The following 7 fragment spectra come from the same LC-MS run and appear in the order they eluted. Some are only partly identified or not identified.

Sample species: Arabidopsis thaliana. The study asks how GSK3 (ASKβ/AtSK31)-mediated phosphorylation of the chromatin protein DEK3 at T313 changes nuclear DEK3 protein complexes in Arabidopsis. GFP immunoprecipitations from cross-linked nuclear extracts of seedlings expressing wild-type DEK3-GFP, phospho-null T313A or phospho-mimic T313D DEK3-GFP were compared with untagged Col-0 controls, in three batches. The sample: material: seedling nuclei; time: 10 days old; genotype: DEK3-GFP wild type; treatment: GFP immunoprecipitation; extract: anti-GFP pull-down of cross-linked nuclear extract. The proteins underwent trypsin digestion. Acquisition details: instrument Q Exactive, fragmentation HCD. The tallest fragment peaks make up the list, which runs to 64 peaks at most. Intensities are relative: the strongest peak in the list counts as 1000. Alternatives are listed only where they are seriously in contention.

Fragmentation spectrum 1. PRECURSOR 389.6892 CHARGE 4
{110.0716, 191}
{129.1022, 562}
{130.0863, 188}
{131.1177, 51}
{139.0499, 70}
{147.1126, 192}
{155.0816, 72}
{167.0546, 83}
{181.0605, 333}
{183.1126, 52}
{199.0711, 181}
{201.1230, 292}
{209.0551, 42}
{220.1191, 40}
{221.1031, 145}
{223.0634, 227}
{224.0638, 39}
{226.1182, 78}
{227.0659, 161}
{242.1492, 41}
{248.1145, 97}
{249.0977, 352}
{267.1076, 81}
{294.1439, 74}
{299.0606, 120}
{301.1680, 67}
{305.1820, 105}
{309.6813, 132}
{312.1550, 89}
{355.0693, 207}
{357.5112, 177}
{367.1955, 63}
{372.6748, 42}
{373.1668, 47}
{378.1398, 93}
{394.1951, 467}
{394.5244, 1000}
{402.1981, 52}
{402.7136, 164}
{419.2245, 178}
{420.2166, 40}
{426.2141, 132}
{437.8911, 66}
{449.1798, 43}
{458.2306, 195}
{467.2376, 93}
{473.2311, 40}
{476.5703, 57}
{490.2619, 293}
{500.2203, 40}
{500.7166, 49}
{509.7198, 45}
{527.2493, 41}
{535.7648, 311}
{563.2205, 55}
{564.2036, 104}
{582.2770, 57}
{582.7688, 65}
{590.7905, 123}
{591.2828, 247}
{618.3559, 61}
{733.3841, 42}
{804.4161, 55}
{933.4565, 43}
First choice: EDIQHEADKANGTK
Confidence: very strong
PTMs: none; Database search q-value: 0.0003
Assignments:
{110.0716, 191} = imm. H
{129.1022, 562} = y1-H2O
{130.0863, 188} = y1-NH3
{131.1177, 51} = unknown
{139.0499, 70} = unknown
{147.1126, 192} = y1
{155.0816, 72} = unknown
{167.0546, 83} = unknown
{181.0605, 333} = unknown
{183.1126, 52} = unknown
{199.0711, 181} = unknown
{201.1230, 292} = unknown
{209.0551, 42} = unknown
{220.1191, 40} = unknown
{221.1031, 145} = unknown
{223.0634, 227} = unknown
{224.0638, 39} = unknown
{226.1182, 78} = unknown
{227.0659, 161} = b2-H2O
{242.1492, 41} = int(IQ)
{248.1145, 97} = unknown
{249.0977, 352} = int(HE-H2O)
{267.1076, 81} = int(HE)
{294.1439, 74} = unknown
{299.0606, 120} = unknown
{301.1680, 67} = y6-NH3^2
{305.1820, 105} = y3
{309.6813, 132} = y6^2
{312.1550, 89} = unknown
{355.0693, 207} = unknown
{357.5112, 177} = y10^3
{367.1955, 63} = y7^2
{372.6748, 42} = unknown
{373.1668, 47} = unknown
{378.1398, 93} = unknown
{394.1951, 467} = unknown
{394.5244, 1000} = unknown
{402.1981, 52} = y4-NH3
{402.7136, 164} = y8^2
{419.2245, 178} = y4
{420.2166, 40} = unknown
{426.2141, 132} = unknown
{437.8911, 66} = y12^3
{449.1798, 43} = unknown
{458.2306, 195} = y9-H2O^2
{467.2376, 93} = y9^2
{473.2311, 40} = y5-NH3
{476.5703, 57} = unknown
{490.2619, 293} = y5
{500.2203, 40} = unknown
{500.7166, 49} = unknown
{509.7198, 45} = unknown
{527.2493, 41} = y10-NH3^2
{535.7648, 311} = y10^2
{563.2205, 55} = unknown
{564.2036, 104} = unknown
{582.2770, 57} = unknown
{582.7688, 65} = unknown
{590.7905, 123} = y11-H2O^2
{591.2828, 247} = y11-NH3^2
{618.3559, 61} = y6
{733.3841, 42} = y7
{804.4161, 55} = y8
{933.4565, 43} = y9

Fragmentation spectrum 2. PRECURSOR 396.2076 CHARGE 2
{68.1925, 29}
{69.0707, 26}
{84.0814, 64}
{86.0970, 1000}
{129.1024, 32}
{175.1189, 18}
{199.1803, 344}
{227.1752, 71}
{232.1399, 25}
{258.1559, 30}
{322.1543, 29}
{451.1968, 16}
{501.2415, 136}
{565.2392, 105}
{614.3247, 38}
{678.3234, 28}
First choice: LIDSMGR
Confidence: weak
Runners-up: LLGEM[Oxidation]GR (very weak)
The fragments do not clearly separate these candidates.
Assignments for the first candidate:
{68.1925, 29} = unknown
{69.0707, 26} = unknown
{84.0814, 64} = unknown
{86.0970, 1000} = imm. L/I
{129.1024, 32} = unknown
{175.1189, 18} = y1
{199.1803, 344} = a2
{227.1752, 71} = b2
{232.1399, 25} = y2
{258.1559, 30} = unknown
{322.1543, 29} = unknown
{451.1968, 16} = unknown
{501.2415, 136} = unknown
{565.2392, 105} = y5
{614.3247, 38} = unknown
{678.3234, 28} = y6

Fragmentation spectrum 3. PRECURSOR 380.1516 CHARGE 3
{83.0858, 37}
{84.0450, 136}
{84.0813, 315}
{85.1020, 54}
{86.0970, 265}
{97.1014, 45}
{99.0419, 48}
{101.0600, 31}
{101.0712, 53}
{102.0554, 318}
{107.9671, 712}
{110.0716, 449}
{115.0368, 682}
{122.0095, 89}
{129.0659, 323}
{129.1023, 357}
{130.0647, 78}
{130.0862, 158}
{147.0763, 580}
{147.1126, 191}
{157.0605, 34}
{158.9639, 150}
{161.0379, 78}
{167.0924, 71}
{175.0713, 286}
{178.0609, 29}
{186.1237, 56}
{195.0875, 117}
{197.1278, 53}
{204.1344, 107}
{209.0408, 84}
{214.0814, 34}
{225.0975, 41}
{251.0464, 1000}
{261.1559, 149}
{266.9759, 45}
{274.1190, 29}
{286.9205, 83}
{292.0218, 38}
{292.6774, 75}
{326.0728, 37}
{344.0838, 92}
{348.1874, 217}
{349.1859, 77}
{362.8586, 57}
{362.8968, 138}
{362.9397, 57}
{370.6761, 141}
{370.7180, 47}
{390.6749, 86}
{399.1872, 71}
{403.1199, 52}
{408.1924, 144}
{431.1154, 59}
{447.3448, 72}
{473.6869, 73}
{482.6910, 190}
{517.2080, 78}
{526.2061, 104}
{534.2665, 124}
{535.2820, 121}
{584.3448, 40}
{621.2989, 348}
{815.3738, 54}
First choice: SSC[+45.9877]GHSWSGGK
Confidence: strong
Assignments:
{83.0858, 37} = unknown
{84.0450, 136} = unknown
{84.0813, 315} = imm. K-NH3
{85.1020, 54} = unknown
{86.0970, 265} = unknown
{97.1014, 45} = unknown
{99.0419, 48} = unknown
{101.0600, 31} = unknown
{101.0712, 53} = unknown
{102.0554, 318} = unknown
{107.9671, 712} = unknown
{110.0716, 449} = imm. H
{115.0368, 682} = unknown
{122.0095, 89} = unknown
{129.0659, 323} = unknown
{129.1023, 357} = y1-H2O
{130.0647, 78} = unknown
{130.0862, 158} = y1-NH3
{147.0763, 580} = a2
{147.1126, 191} = y1
{157.0605, 34} = b2-H2O
{158.9639, 150} = unknown
{161.0379, 78} = unknown
{167.0924, 71} = unknown
{175.0713, 286} = b2
{178.0609, 29} = unknown
{186.1237, 56} = y2-H2O
{195.0875, 117} = unknown
{197.1278, 53} = unknown
{204.1344, 107} = y2
{209.0408, 84} = unknown
{214.0814, 34} = unknown
{225.0975, 41} = unknown
{251.0464, 1000} = unknown
{261.1559, 149} = y3
{266.9759, 45} = unknown
{274.1190, 29} = unknown
{286.9205, 83} = unknown
{292.0218, 38} = unknown
{292.6774, 75} = unknown
{326.0728, 37} = unknown
{344.0838, 92} = int(C[+45.9877]GH)
{348.1874, 217} = y4
{349.1859, 77} = unknown
{362.8586, 57} = unknown
{362.8968, 138} = unknown
{362.9397, 57} = unknown
{370.6761, 141} = y7-H2O^2
{370.7180, 47} = unknown
{390.6749, 86} = unknown
{399.1872, 71} = y8-H2O^2
{403.1199, 52} = unknown
{408.1924, 144} = y8^2
{431.1154, 59} = int(SC[+45.9877]GH)
{447.3448, 72} = unknown
{473.6869, 73} = y9-H2O^2
{482.6910, 190} = y9^2
{517.2080, 78} = unknown
{526.2061, 104} = y10^2
{534.2665, 124} = y5
{535.2820, 121} = unknown
{584.3448, 40} = unknown
{621.2989, 348} = y6
{815.3738, 54} = y8

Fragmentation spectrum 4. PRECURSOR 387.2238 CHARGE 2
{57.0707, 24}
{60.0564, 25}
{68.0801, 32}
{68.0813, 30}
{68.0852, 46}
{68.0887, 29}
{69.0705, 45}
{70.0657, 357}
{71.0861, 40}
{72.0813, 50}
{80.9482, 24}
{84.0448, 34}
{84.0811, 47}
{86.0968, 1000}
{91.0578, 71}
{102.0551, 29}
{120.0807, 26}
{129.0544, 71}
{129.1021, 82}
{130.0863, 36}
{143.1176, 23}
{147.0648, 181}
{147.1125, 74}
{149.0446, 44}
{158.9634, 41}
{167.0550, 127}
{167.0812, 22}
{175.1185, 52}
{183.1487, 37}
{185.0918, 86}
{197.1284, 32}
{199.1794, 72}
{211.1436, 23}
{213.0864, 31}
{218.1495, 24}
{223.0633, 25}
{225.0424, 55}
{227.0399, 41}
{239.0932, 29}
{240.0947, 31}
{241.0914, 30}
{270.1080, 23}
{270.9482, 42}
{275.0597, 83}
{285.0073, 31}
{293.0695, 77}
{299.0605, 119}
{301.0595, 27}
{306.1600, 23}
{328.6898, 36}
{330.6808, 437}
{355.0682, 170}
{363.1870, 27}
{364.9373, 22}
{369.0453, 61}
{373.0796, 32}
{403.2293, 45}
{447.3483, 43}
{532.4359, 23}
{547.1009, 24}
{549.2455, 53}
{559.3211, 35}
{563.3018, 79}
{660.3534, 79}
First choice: IPSLSEK
Confidence: moderate
Assignments:
{57.0707, 24} = unknown
{60.0564, 25} = unknown
{68.0801, 32} = unknown
{68.0813, 30} = unknown
{68.0852, 46} = unknown
{68.0887, 29} = unknown
{69.0705, 45} = unknown
{70.0657, 357} = imm. P
{71.0861, 40} = unknown
{72.0813, 50} = unknown
{80.9482, 24} = unknown
{84.0448, 34} = imm. E-H2O
{84.0811, 47} = imm. K-NH3
{86.0968, 1000} = imm. L/I
{91.0578, 71} = unknown
{102.0551, 29} = imm. E
{120.0807, 26} = unknown
{129.0544, 71} = unknown
{129.1021, 82} = y1-H2O
{130.0863, 36} = y1-NH3
{143.1176, 23} = unknown
{147.0648, 181} = unknown
{147.1125, 74} = y1
{149.0446, 44} = unknown
{158.9634, 41} = unknown
{167.0550, 127} = unknown
{167.0812, 22} = int(PS-H2O)
{175.1185, 52} = unknown
{183.1487, 37} = a2
{185.0918, 86} = int(PS)
{197.1284, 32} = unknown
{199.1794, 72} = unknown
{211.1436, 23} = b2
{213.0864, 31} = unknown
{218.1495, 24} = unknown
{223.0633, 25} = unknown
{225.0424, 55} = unknown
{227.0399, 41} = unknown
{239.0932, 29} = unknown
{240.0947, 31} = unknown
{241.0914, 30} = unknown
{270.1080, 23} = unknown
{270.9482, 42} = unknown
{275.0597, 83} = unknown
{285.0073, 31} = unknown
{293.0695, 77} = unknown
{299.0605, 119} = unknown
{301.0595, 27} = unknown
{306.1600, 23} = unknown
{328.6898, 36} = unknown
{330.6808, 437} = y6^2
{355.0682, 170} = unknown
{363.1870, 27} = y3
{364.9373, 22} = unknown
{369.0453, 61} = unknown
{373.0796, 32} = unknown
{403.2293, 45} = unknown
{447.3483, 43} = unknown
{532.4359, 23} = unknown
{547.1009, 24} = unknown
{549.2455, 53} = unknown
{559.3211, 35} = unknown
{563.3018, 79} = y5
{660.3534, 79} = y6

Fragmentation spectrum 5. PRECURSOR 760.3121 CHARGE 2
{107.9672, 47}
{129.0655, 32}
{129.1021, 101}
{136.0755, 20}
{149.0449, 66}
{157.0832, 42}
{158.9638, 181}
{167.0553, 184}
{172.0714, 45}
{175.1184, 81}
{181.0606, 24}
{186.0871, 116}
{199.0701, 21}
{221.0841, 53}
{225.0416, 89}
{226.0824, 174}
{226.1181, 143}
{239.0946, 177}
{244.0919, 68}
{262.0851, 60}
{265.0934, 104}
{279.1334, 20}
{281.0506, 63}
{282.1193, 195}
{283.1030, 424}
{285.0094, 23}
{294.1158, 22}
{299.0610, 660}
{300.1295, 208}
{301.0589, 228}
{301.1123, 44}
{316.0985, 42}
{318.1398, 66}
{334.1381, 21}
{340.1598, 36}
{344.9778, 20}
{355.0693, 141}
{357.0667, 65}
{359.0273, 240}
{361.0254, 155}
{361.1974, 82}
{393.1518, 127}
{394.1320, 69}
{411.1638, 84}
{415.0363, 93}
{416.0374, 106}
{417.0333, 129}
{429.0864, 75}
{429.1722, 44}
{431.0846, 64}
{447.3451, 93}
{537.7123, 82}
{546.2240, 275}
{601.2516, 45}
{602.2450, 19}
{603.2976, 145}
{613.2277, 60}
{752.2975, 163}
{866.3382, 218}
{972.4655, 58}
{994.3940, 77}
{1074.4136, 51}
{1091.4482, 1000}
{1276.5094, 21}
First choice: ENGQPQNC[+45.9877]GGQWR
Confidence: strong
Assignments:
{107.9672, 47} = unknown
{129.0655, 32} = unknown
{129.1021, 101} = unknown
{136.0755, 20} = unknown
{149.0449, 66} = unknown
{157.0832, 42} = unknown
{158.9638, 181} = unknown
{167.0553, 184} = unknown
{172.0714, 45} = unknown
{175.1184, 81} = y1
{181.0606, 24} = unknown
{186.0871, 116} = unknown
{199.0701, 21} = unknown
{221.0841, 53} = unknown
{225.0416, 89} = unknown
{226.0824, 174} = b2-H2O
{226.1181, 143} = unknown
{239.0946, 177} = unknown
{244.0919, 68} = b2
{262.0851, 60} = unknown
{265.0934, 104} = unknown
{279.1334, 20} = unknown
{281.0506, 63} = unknown
{282.1193, 195} = unknown
{283.1030, 424} = b3-H2O
{285.0094, 23} = unknown
{294.1158, 22} = unknown
{299.0610, 660} = unknown
{300.1295, 208} = int(NGQ)
{301.0589, 228} = unknown
{301.1123, 44} = b3
{316.0985, 42} = unknown
{318.1398, 66} = unknown
{334.1381, 21} = unknown
{340.1598, 36} = int(PQN)
{344.9778, 20} = unknown
{355.0693, 141} = unknown
{357.0667, 65} = unknown
{359.0273, 240} = unknown
{361.0254, 155} = unknown
{361.1974, 82} = y2
{393.1518, 127} = unknown
{394.1320, 69} = unknown
{411.1638, 84} = b4-H2O
{415.0363, 93} = unknown
{416.0374, 106} = unknown
{417.0333, 129} = unknown
{429.0864, 75} = unknown
{429.1722, 44} = b4
{431.0846, 64} = unknown
{447.3451, 93} = unknown
{537.7123, 82} = y9-NH3^2
{546.2240, 275} = y9^2
{601.2516, 45} = unknown
{602.2450, 19} = unknown
{603.2976, 145} = y5
{613.2277, 60} = unknown
{752.2975, 163} = y6
{866.3382, 218} = y7
{972.4655, 58} = unknown
{994.3940, 77} = y8
{1074.4136, 51} = y9-NH3
{1091.4482, 1000} = y9
{1276.5094, 21} = unknown

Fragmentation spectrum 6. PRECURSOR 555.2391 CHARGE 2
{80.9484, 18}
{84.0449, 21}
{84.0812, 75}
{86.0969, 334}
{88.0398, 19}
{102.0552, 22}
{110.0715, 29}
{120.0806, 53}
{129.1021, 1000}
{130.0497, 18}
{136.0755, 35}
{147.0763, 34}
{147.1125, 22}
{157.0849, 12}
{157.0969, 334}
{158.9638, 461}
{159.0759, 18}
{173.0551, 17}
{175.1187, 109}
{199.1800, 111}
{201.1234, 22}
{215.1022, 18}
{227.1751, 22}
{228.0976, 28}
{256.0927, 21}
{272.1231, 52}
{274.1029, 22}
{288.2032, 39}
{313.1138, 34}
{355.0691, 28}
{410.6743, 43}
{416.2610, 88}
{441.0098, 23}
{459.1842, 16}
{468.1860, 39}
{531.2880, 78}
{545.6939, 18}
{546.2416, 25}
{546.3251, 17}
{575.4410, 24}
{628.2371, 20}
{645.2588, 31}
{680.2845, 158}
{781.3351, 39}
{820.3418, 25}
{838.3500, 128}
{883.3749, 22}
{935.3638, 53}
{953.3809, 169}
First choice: GVDGTC[+45.9877]DQIR
Confidence: strong
Assignments:
{80.9484, 18} = unknown
{84.0449, 21} = imm. Q-NH3
{84.0812, 75} = unknown
{86.0969, 334} = imm. L/I
{88.0398, 19} = imm. D
{102.0552, 22} = unknown
{110.0715, 29} = unknown
{120.0806, 53} = unknown
{129.1021, 1000} = a2
{130.0497, 18} = unknown
{136.0755, 35} = unknown
{147.0763, 34} = unknown
{147.1125, 22} = unknown
{157.0849, 12} = unknown
{157.0969, 334} = b2
{158.9638, 461} = unknown
{159.0759, 18} = int(GT)
{173.0551, 17} = int(DG)
{175.1187, 109} = y1
{199.1800, 111} = unknown
{201.1234, 22} = unknown
{215.1022, 18} = int(VD)
{227.1751, 22} = unknown
{228.0976, 28} = unknown
{256.0927, 21} = int(DGT-H2O)
{272.1231, 52} = b3
{274.1029, 22} = int(DGT)
{288.2032, 39} = y2
{313.1138, 34} = unknown
{355.0691, 28} = unknown
{410.6743, 43} = y7-H2O^2
{416.2610, 88} = y3
{441.0098, 23} = unknown
{459.1842, 16} = unknown
{468.1860, 39} = y8-H2O^2
{531.2880, 78} = y4
{545.6939, 18} = unknown
{546.2416, 25} = unknown
{546.3251, 17} = unknown
{575.4410, 24} = unknown
{628.2371, 20} = unknown
{645.2588, 31} = unknown
{680.2845, 158} = y5
{781.3351, 39} = y6
{820.3418, 25} = y7-H2O
{838.3500, 128} = y7
{883.3749, 22} = unknown
{935.3638, 53} = b9
{953.3809, 169} = y8

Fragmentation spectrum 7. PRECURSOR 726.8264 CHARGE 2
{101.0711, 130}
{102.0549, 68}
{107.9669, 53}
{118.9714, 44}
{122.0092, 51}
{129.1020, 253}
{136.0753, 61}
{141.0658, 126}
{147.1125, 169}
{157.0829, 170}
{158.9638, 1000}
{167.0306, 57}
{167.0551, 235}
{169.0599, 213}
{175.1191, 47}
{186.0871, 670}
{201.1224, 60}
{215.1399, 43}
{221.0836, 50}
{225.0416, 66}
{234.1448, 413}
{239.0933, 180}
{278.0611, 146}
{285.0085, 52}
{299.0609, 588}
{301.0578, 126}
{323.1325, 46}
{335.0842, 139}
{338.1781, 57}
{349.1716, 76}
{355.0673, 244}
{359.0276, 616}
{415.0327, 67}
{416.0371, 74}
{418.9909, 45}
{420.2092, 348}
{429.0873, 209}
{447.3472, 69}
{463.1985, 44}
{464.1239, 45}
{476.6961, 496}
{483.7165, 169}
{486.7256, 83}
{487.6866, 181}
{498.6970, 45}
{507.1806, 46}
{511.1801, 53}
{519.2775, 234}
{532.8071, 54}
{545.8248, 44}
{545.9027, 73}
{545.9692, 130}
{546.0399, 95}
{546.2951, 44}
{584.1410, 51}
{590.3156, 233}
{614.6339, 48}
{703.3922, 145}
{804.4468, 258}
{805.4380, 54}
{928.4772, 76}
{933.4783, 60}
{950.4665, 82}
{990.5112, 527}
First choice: ANC[+45.9877]QGETLAVADSK
Confidence: strong
Assignments:
{101.0711, 130} = imm. Q
{102.0549, 68} = imm. E
{107.9669, 53} = unknown
{118.9714, 44} = unknown
{122.0092, 51} = unknown
{129.1020, 253} = y1-H2O
{136.0753, 61} = unknown
{141.0658, 126} = unknown
{147.1125, 169} = y1
{157.0829, 170} = unknown
{158.9638, 1000} = unknown
{167.0306, 57} = unknown
{167.0551, 235} = unknown
{169.0599, 213} = b2-NH3
{175.1191, 47} = unknown
{186.0871, 670} = b2
{201.1224, 60} = unknown
{215.1399, 43} = unknown
{221.0836, 50} = unknown
{225.0416, 66} = unknown
{234.1448, 413} = y2
{239.0933, 180} = unknown
{278.0611, 146} = unknown
{285.0085, 52} = unknown
{299.0609, 588} = unknown
{301.0578, 126} = unknown
{323.1325, 46} = unknown
{335.0842, 139} = b3
{338.1781, 57} = unknown
{349.1716, 76} = y3
{355.0673, 244} = unknown
{359.0276, 616} = unknown
{415.0327, 67} = unknown
{416.0371, 74} = unknown
{418.9909, 45} = unknown
{420.2092, 348} = y4
{429.0873, 209} = unknown
{447.3472, 69} = unknown
{463.1985, 44} = unknown
{464.1239, 45} = int(C[+45.9877]QGE)
{476.6961, 496} = unknown
{483.7165, 169} = unknown
{486.7256, 83} = unknown
{487.6866, 181} = unknown
{498.6970, 45} = unknown
{507.1806, 46} = unknown
{511.1801, 53} = unknown
{519.2775, 234} = y5
{532.8071, 54} = unknown
{545.8248, 44} = unknown
{545.9027, 73} = unknown
{545.9692, 130} = unknown
{546.0399, 95} = unknown
{546.2951, 44} = unknown
{584.1410, 51} = unknown
{590.3156, 233} = y6
{614.6339, 48} = unknown
{703.3922, 145} = y7
{804.4468, 258} = y8
{805.4380, 54} = unknown
{928.4772, 76} = unknown
{933.4783, 60} = unknown
{950.4665, 82} = unknown
{990.5112, 527} = y10